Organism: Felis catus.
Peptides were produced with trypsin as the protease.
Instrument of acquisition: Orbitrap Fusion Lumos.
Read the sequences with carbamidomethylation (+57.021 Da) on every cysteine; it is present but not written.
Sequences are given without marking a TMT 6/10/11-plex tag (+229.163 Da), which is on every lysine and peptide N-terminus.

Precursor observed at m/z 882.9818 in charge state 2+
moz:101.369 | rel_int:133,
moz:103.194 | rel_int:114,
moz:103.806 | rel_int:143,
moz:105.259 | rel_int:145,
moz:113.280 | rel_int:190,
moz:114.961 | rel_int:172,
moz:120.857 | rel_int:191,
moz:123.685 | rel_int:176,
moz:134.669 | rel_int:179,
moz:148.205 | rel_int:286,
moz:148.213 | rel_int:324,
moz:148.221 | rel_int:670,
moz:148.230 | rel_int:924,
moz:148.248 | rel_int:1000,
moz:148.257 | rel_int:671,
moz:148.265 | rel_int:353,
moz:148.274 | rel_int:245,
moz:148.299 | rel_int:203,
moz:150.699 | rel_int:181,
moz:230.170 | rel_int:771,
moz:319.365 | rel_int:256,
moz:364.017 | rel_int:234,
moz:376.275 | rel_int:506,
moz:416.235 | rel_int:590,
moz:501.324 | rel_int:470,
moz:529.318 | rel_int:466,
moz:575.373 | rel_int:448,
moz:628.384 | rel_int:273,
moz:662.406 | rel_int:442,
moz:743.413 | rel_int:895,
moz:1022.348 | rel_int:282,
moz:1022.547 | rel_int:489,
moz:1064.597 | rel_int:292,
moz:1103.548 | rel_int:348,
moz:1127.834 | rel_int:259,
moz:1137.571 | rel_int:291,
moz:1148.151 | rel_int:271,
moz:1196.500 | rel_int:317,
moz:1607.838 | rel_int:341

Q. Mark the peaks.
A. [(230.170, "tag ion"), (376.275, "y1"), (416.235, "b2"), (501.324, "a3"), (529.318, "b3"), (575.373, "y3"), (628.384, "b4"), (662.406, "y4"), (743.413, "b5"), (1022.547, "y7"), (1103.548, "b8"), (1137.571, "y8")]

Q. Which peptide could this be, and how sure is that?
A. GELVDCTVSAQK (confidence 99%)

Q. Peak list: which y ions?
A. y1, y3, y4, y7 and y8.